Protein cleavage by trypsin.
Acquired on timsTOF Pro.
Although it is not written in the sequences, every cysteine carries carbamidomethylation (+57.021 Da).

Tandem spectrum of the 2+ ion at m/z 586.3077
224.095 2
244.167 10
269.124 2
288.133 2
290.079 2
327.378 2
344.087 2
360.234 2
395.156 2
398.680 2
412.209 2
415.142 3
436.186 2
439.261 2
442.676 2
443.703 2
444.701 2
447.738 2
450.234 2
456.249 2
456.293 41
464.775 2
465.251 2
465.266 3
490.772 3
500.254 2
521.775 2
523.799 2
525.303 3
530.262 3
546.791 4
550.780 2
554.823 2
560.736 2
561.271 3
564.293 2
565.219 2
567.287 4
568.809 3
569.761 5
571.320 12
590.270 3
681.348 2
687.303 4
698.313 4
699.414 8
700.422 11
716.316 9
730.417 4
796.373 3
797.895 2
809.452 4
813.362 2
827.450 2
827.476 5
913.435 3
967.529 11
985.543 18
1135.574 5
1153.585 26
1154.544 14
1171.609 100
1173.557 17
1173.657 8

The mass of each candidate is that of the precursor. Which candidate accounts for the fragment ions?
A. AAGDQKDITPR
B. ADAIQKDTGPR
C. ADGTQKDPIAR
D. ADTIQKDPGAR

Best fit: C

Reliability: 99%
Assignments:
| m/z | ion |
|---|---|
| 398.680 | b8-NH3^2+ |
| 439.261 | y4-NH3 |
| 456.249 | y8-NH3^2+ |
| 456.293 | y4 |
| 550.780 | y10^2+ |
| 571.320 | y5 |
| 698.313 | b7-H2O |
| 699.414 | y6 |
| 716.316 | b7 |
| 809.452 | y7-H2O |
| 813.362 | b8 |
| 827.476 | y7 |
| 967.529 | y9-H2O |
| 985.543 | y9 |
| 1171.609 | parent |